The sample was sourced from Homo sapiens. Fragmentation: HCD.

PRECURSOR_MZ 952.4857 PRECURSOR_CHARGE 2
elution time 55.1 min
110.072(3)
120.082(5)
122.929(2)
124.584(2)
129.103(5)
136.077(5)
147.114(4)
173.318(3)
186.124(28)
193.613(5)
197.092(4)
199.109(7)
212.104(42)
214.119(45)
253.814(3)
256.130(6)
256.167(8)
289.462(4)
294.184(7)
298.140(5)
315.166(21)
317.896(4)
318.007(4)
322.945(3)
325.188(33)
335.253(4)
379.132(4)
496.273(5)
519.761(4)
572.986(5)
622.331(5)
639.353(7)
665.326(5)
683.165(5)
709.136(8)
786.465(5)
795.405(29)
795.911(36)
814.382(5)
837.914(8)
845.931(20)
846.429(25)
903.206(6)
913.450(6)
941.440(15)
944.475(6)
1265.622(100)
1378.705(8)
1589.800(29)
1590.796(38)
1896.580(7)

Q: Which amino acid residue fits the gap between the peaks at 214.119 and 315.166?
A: Gap: 101.047 | Match: threonine (T) | Residue mass: 101.048

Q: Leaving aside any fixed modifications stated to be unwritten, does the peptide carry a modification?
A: Negative.

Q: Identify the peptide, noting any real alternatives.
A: NVTPNLPNLFENAGEFK (prob. 99%)

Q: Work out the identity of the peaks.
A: [(147.11, "y1"), (294.18, "y2"), (665.33, "y6"), (941.44, "y8"), (1265.62, "y11"), (1378.71, "y12"), (1589.80, "y14"), (795.41, "y14 2+"), (845.93, "y15 2+"), (214.12, "b2"), (315.17, "b3"), (639.35, "b6"), (129.10, "y1-H2O"), (197.09, "b2-NH3"), (298.14, "b3-NH3"), (186.12, "a2"), (199.11, "int(TP)"), (212.10, "int(PN)"), (325.19, "int(PNL)"), (120.08, "imm F"), (795.91, "y14 2+ iso1"), (846.43, "y15 2+ iso1"), (1590.80, "y14 iso1")]

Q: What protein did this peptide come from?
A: Dual specificity protein phosphatase 6 (DUSP6, Q16828), residues 238 to 254.

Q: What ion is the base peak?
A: m/z 1265.622 corresponds to y11, i.e. the last 11 residues (PNLFENAGEFK), charge 1+.

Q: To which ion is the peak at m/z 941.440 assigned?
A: The signal at m/z 941.440 is annotated y8: the last 8 residues (FENAGEFK), charge 1+.